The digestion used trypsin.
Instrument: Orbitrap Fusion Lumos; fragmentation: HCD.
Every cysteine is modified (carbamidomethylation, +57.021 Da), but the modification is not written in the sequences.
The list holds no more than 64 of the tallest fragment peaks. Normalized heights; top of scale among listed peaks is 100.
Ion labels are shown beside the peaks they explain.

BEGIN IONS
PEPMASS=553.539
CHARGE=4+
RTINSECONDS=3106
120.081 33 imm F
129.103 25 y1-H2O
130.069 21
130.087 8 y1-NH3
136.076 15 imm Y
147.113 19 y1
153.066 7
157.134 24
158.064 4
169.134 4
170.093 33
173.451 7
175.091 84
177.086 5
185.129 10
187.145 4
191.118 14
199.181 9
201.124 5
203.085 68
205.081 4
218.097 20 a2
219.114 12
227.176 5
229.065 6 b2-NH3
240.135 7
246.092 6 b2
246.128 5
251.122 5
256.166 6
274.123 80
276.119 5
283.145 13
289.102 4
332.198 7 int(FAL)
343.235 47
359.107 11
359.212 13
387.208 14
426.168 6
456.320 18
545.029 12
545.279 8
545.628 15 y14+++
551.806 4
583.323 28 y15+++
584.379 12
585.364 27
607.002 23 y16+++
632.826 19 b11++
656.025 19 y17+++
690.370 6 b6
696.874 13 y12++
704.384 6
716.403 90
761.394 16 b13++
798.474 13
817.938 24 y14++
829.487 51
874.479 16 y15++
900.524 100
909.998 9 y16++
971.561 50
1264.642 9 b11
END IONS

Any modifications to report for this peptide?
Modifications to report: none.

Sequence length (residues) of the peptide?
The peptide has 19 residues.

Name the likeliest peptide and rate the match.
NMFALLEKPGYEKETEAIK
Estimated probability: 0.99

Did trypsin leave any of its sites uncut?
Missed cleavages: 1; C-terminal to K13.

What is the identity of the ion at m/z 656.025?
m/z 656.025 represents y17+++, namely the last 17 residues (FALLEKPGYEKETEAIK), charge 3+.